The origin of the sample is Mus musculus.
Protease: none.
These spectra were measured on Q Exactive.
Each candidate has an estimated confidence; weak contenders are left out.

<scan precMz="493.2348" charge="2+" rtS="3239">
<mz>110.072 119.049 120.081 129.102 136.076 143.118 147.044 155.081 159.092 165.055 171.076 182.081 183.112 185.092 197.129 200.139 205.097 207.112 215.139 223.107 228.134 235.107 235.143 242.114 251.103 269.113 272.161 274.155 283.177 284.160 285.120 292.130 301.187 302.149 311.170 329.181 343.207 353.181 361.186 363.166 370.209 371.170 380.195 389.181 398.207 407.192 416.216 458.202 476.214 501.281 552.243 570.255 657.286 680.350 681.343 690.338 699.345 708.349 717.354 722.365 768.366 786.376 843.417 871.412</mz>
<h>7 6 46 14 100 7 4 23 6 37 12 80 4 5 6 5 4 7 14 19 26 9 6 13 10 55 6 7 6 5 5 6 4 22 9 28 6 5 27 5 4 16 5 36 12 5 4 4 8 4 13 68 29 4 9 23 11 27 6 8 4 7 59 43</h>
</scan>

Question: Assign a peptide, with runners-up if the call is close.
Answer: GGLTSPGFSY - 0.99

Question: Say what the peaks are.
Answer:
  120.081 imm(F)
  136.076 imm(Y)
  155.081 int. PG
  182.081 y1
  185.092 int. SP
  197.129 int. LT-H2O
  200.139 a3
  205.097 int. GF
  207.112 int. FS-CO
  215.139 int. LT
  228.134 b3
  235.107 int. FS
  242.114 int. SPG
  251.103 y2-H2O
  269.113 y2
  272.161 int. GLT
  292.130 int. GFS
  301.187 a4
  302.149 int. PGF
  311.170 b4-H2O
  329.181 b4
  389.181 int. SPGF
  398.207 b5-H2O
  416.216 b5
  552.243 y5-H2O
  570.255 y5
  657.286 y6
  699.345 b8-H2O
  717.354 b8
  786.376 b9-H2O
  871.412 y8

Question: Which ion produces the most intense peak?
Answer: m/z 136.076 is imm(Y): the immonium ion of tyrosine.

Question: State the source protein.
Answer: Keratin, type II cytoskeletal 8 (Krt8, P11679), residues 434 to 443.

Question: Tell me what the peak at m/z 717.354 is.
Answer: m/z 717.354 is due to b8, that is, the first 8 residues (GGLTSPGF), charge 1+.

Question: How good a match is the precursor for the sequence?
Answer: The theoretical value, m/z 493.2349, yields a relative error of -0.2 ppm.